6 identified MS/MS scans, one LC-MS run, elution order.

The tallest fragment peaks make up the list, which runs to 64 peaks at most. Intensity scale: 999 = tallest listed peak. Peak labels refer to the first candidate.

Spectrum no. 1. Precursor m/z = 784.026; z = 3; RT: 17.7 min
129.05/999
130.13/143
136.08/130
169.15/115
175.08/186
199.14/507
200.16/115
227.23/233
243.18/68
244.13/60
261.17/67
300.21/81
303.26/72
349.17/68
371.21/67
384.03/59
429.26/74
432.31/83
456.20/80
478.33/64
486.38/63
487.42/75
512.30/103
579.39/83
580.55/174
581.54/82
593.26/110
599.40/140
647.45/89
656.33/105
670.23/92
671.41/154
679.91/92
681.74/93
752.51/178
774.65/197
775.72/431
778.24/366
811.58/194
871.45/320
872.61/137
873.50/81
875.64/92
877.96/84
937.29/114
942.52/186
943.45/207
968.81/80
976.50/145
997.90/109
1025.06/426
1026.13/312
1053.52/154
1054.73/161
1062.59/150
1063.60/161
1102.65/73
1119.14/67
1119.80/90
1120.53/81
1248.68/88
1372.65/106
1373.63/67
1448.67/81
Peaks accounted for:
y2: 303.26
y3: 432.31
y5: 647.45
y6: 775.72
y10: 1248.68
y12: 1448.67
y15++: 875.64
y17++: 976.50
y18++: 1025.06
b9++: 487.42
y1-H2O: 129.05
a3: 371.21
p-H2O+++: 778.24
Best match: (ac)-MKPAMETAAEENTEQSQERK
P(correct): 98%
Elemental formula: C94H156N28O38S2
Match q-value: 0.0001
Protein's organism: Mus musculus

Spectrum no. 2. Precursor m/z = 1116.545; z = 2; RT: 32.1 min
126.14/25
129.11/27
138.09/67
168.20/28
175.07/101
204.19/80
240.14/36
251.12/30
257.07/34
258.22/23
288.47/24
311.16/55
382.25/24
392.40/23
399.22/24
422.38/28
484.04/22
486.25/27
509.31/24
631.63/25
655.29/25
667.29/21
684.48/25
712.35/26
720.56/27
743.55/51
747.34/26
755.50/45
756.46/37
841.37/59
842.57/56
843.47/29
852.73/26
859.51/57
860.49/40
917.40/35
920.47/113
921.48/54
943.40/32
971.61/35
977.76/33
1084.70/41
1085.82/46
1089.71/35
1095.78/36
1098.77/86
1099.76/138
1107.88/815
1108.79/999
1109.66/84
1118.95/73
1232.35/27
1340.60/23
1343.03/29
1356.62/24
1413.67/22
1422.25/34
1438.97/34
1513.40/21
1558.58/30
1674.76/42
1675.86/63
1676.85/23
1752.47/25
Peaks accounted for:
y1: 175.07
b2: 257.07
b4: 399.22
y4-NH3: 486.25
y6-NH3: 743.55
y8-NH3: 971.61
y13-NH3: 1413.67
b2-NH3: 240.14
b3-NH3: 311.16
b4-NH3: 382.25
p-H2O++: 1107.88
Best match: QQAAMGSQGNLSAEVEQATRR
P(correct): 90%
Elemental formula: C88H150N32O34S
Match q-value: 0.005
Protein's organism: Mus musculus

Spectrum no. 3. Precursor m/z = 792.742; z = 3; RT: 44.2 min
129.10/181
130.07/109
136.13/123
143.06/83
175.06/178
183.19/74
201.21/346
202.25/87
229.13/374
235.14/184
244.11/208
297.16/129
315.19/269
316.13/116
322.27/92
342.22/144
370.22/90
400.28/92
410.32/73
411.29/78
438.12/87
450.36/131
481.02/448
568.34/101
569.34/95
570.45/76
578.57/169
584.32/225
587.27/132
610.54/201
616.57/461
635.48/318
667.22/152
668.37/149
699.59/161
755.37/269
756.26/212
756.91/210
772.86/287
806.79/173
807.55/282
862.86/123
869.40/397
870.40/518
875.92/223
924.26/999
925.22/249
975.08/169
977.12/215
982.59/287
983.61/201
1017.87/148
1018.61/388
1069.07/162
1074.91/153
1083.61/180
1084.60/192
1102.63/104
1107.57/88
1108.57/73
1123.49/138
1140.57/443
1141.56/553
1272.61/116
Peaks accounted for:
y1: 175.06
y3: 400.28
y8++: 481.02
y11++: 635.48
y13++: 699.59
y15++: 806.79
y16++: 875.92
y16+++: 584.32
y17++: 924.26
y17+++: 616.57
y19++: 1017.87
y20++: 1074.91
b2: 229.13
b3: 342.22
b11: 1107.57
b4-H2O: 411.29
a2: 201.21
b11 iso1: 1108.57
Best match: DLLSTPHTNGAPPDSGFLRPQR
P(correct): 99%
Elemental formula: C103H162N32O33
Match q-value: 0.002
Protein's organism: Mus musculus

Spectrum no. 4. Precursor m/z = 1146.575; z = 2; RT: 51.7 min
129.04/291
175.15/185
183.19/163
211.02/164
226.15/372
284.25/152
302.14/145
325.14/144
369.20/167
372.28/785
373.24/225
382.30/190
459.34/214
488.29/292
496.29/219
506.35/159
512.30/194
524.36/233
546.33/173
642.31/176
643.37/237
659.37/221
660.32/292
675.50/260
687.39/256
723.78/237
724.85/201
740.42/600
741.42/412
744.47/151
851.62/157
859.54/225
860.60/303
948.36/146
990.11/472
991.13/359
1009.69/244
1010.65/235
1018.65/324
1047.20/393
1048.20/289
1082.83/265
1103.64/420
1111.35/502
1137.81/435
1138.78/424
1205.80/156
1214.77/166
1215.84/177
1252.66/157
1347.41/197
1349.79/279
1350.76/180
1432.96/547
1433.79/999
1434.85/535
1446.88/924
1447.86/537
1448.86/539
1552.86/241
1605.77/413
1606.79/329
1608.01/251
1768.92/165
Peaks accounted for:
y3: 372.28
y4: 459.34
y5: 546.33
y6: 643.37
y7: 740.42
y13: 1433.79
y15: 1605.77
y16: 1768.92
y18++: 990.11
y19++: 1018.65
y20++: 1047.20
y21++: 1082.83
y22++: 1111.35
b2: 129.04
b7: 524.36
b8: 687.39
b9: 744.47
b10: 859.54
b16: 1552.86
b7-H2O: 506.35
a7: 496.29
a8: 659.37
p-H2O++: 1137.81
y3 iso1: 373.24
y13 iso1: 1434.85
y15 iso1: 1606.79
Best match: AGAGGPLYGDGYGFRLPPSSPQK
P(correct): 99%
Elemental formula: C104H154N28O31
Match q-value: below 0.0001
Protein's organism: Mus musculus

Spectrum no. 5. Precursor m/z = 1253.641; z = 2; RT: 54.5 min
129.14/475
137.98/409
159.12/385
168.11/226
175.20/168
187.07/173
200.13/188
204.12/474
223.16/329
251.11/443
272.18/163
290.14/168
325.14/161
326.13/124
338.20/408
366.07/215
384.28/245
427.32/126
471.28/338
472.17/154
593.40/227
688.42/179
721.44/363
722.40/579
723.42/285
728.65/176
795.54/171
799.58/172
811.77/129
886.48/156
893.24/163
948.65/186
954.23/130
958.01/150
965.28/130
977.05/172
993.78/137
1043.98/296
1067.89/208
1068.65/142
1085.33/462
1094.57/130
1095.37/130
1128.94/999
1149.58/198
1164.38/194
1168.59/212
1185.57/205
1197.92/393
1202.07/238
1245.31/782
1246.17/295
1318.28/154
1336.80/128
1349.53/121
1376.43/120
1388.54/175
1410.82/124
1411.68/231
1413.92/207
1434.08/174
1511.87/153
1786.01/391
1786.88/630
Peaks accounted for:
y1: 175.20
y6: 722.40
y15: 1786.01
y19++: 1085.33
y20++: 1128.94
b2: 251.11
b3: 338.20
b6: 593.40
b7: 721.44
b10: 1094.57
a2: 223.16
b9-NH3 or y16-H2O++: 948.65
y6 iso1: 723.42
Best match: HISPSAKPFENGQYLDIYGITR
P(correct): 90%
Elemental formula: C114H172N30O34
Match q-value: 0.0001
Protein's organism: Mus musculus

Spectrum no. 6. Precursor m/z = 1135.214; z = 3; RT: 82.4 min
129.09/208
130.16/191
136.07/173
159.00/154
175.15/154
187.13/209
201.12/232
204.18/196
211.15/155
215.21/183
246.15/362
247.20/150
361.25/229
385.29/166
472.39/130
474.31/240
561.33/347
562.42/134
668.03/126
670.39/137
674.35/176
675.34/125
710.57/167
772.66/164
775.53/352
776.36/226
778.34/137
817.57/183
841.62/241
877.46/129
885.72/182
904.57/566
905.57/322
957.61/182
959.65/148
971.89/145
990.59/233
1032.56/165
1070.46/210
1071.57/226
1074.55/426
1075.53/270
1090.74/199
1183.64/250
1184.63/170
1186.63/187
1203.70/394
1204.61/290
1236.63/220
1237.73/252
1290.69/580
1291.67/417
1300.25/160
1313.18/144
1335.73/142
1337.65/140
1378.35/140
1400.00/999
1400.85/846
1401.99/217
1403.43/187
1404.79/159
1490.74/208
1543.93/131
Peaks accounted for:
y1: 175.15
y2: 246.15
y3: 361.25
y4: 474.31
y5: 561.33
y6: 674.35
y7: 775.53
y8: 904.57
y10: 1074.55
y11: 1203.70
y12: 1290.69
y14: 1490.74
b11: 1070.46
b12: 1183.64
b19++: 957.61
y11-NH3: 1186.63
b17-H2O++: 841.62
imm. Y: 136.07
y5 iso1: 562.42
y7 iso1: 776.36
y8 iso1: 905.57
y10 iso1: 1075.53
b12 iso1: 1184.63
y11 iso1: 1204.61
y12 iso1: 1291.67
Best match: GSINGYHVNGAINDAESVDSLSEGLETLSIDAR
P(correct): 90%
Elemental formula: C142H227N41O56
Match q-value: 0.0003
Protein's organism: Mus musculus

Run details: Organism: Mus musculus. Digestion protease: trypsin. Acquisition details: instrument Orbitrap Fusion Lumos, fragmentation HCD. Expect fragment mass errors of up to 0.5 m/z.